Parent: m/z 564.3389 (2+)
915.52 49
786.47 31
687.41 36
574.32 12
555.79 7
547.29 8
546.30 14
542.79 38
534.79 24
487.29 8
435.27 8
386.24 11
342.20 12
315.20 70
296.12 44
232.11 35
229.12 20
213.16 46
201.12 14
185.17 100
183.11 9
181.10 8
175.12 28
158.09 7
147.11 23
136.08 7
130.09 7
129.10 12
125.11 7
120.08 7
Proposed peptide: LVEVLSTAPAK, probability 0.99
Share of listed intensity explained: 64%
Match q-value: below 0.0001
From protein: PyrC-2, dihydroorotase, multifunctional complex type (pyrC-2, Q577Z9)
Location: 354-364
Neutral mass: 1126.663 Da
What each peak is:
129.10  y1-H2O
130.09  y1-NH3
147.11  y1
185.17  a2
201.12  y2-NH3
213.16  b2
229.12  int. VE
315.20  y3
342.20  b3
386.24  y4
487.29  y5
574.32  y6
687.41  y7
786.47  y8
915.52  y9

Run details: The biological source of the sample is Brucella abortus. Sample conditions: strain: 104-M; material: cells. Proteolysis was carried out with trypsin. Instrument for these spectra: Q Exactive.